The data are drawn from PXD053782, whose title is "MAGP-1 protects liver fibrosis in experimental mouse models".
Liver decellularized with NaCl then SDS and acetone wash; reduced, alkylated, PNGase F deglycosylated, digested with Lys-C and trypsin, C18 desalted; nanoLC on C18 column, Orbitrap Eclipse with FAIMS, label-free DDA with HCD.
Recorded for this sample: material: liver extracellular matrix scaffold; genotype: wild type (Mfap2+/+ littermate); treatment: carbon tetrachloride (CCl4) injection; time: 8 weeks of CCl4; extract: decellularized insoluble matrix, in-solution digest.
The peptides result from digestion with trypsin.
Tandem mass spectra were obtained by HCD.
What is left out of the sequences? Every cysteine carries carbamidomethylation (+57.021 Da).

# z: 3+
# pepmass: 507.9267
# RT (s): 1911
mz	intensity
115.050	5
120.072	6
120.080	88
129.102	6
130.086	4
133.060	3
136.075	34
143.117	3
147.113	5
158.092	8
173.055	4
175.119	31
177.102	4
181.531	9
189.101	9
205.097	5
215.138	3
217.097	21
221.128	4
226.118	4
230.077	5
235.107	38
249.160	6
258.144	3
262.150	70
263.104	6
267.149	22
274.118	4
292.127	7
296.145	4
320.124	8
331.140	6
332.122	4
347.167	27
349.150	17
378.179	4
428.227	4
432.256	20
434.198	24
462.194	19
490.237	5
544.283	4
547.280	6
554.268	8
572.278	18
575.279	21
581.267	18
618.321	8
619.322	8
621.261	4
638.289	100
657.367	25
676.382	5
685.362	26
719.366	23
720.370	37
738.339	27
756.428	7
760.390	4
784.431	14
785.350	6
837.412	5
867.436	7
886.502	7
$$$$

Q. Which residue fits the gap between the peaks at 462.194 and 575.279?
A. The gap comes to 113.085. The residue that fits is leucine or isoleucine (L/I), residue mass 113.084.

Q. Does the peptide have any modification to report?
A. No, nothing to report.

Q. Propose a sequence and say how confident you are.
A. VRGDGSIVYLDGDR
Conf.: almost certain

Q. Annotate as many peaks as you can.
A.
m/z 120.080: b(2)-NH3++
m/z 136.075: immonium Y
m/z 158.092: y(1)-NH3
m/z 175.119: y(1)
m/z 230.077: int. GDG
m/z 258.144: int. GSI
m/z 347.167: y(3)
m/z 428.227: b(4)
m/z 462.194: y(4)
m/z 544.283: a(6)
m/z 554.268: b(6)-H2O
m/z 572.278: b(6)
m/z 575.279: y(5)
m/z 657.367: a(7)
m/z 685.362: b(7)
m/z 738.339: y(6)
m/z 784.431: b(8)
m/z 837.412: y(7)
Looks chimeric with: FFTADTGVR/2 at m/z 507.26, with y(4) 432.256, y(5) 547.280, y(6) 618.321, y(7) 719.366